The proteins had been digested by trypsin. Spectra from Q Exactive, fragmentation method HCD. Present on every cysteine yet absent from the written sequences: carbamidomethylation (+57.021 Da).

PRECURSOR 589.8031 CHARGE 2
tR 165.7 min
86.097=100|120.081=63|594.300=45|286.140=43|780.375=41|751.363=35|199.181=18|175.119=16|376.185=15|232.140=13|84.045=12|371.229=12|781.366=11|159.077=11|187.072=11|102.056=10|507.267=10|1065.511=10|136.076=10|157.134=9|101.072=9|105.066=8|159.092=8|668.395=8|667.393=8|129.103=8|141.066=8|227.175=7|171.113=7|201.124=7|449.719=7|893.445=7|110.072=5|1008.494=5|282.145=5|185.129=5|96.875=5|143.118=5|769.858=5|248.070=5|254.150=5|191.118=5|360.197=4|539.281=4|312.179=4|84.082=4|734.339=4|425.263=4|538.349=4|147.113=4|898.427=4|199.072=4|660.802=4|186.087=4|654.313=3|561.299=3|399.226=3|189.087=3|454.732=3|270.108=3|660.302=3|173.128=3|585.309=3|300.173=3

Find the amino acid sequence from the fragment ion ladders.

With m/z 589.8031 and charge 2+, the precursor has a neutral mass of 1177.592 Da.

y series (read from the C-terminus; start 19.018, water plus a proton):
y1 175.119: +156.101 = R
y2 232.140: +57.021 = G
y3 360.197: +128.057 = Q
y4 507.267: +147.070 = F
y5 594.300: +87.033 = S
y6 780.375: +186.075 = W
y8 1008.494: +228.119 = a mass that would fit D + L/I, or E + V
y9 1065.511: +57.017 = G
MH+ exceeds the last y ion by 113.09, corresponding to L/I

For the b series, read from the N-terminus and start from a proton (1.007):
b2 171.113: +170.106 = a mass that would fit A + V, or G + L/I
b3 286.140: +115.027 = D
b4 399.226: +113.086 = L/I
b5 585.309: +186.083 = W

The spectrum is assigned to LGDLWSFQGR, calculated mass 1177.588 Da. These steps cannot tell L from I.

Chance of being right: 0.99
Annotated peaks:
175.119: y1+
232.140: y2+
360.197: y3+
507.267: y4+
594.300: y5+
780.375: y6+
1008.494: y8+
1065.511: y9+
171.113: b2+
286.140: b3+
399.226: b4+
585.309: b5+
143.118: a2+
371.229: a4+
186.087: int(QG)
300.173: int(LW)
84.045: Q-NH3 immonium
86.097: L/I immonium
101.072: Q immonium
120.081: F immonium
159.092: W immonium